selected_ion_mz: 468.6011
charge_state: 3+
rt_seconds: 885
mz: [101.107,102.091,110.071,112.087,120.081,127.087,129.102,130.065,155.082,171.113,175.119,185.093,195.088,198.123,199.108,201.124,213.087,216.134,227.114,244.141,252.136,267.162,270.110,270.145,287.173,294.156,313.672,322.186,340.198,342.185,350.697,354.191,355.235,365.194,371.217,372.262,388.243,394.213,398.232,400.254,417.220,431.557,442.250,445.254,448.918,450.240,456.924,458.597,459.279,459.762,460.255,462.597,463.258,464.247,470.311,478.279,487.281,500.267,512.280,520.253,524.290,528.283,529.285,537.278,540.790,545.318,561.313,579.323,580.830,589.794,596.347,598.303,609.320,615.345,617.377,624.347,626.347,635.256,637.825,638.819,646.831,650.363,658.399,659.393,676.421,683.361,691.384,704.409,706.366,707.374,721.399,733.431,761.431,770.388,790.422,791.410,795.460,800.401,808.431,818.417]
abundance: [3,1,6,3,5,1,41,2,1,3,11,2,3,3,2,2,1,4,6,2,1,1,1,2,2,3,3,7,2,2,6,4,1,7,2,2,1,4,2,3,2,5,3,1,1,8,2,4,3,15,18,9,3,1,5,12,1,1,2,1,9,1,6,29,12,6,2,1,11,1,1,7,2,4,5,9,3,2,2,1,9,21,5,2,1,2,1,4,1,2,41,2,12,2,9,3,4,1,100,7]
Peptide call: SRILFSGPSAGRR
Confidence: 50%
Runners-up: SRLLFSGPSAGRR (prob. 50%)
Leucine and isoleucine cannot be told apart here.
Assignments under the best match:
175.119 → y1+
388.243 → y3+
459.279 → y4+
322.186 → y6++
350.697 → y7++
394.213 → y8++
524.290 → y10++
580.830 → y11++
244.141 → b2+
470.311 → b4+
617.377 → b5+
704.409 → b6+
761.431 → b7+
615.345 → b12++
371.217 → y3-NH3+
442.250 → y4-NH3+
529.285 → y5-NH3+
313.672 → y6-NH3++
683.361 → y7-NH3+
342.185 → y7-NH3++
770.388 → y8-NH3+
650.363 → y12-NH3++
227.114 → b2-NH3+
340.198 → b3-NH3+
500.267 → b10-NH3++
528.283 → b11-H2O++
462.597 → precursor-H2O+++
112.087 → imm R-NH3
120.081 → imm F
Further peaks fit a co-eluting peptide: HGVALTPDGPMHIKNQR, 4+, precursor 468.50. Ions: b2+ 195.088, b3+ 294.156, b4+ 365.194, y3+ 417.220, b5+ 478.279, y4+ 545.318, b6+ 579.323, y5+ 658.399, b8+ 791.410, y6+ 795.460

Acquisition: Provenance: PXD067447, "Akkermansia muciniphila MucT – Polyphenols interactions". The specimen is from Akkermansia muciniphila ATCC BAA-835. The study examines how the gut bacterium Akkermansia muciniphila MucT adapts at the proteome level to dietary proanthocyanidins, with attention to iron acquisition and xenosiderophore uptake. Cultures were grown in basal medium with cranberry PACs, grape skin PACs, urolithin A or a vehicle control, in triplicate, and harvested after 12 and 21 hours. Experimental condition: strain: MucT (ATCC BAA-835); material: cells; medium: basal medium; treatment: vehicle control; time: 21 h. Peptides were produced with trypsin as the protease. Peptides were fragmented with HCD and the spectra were recorded on Orbitrap Exploris 480.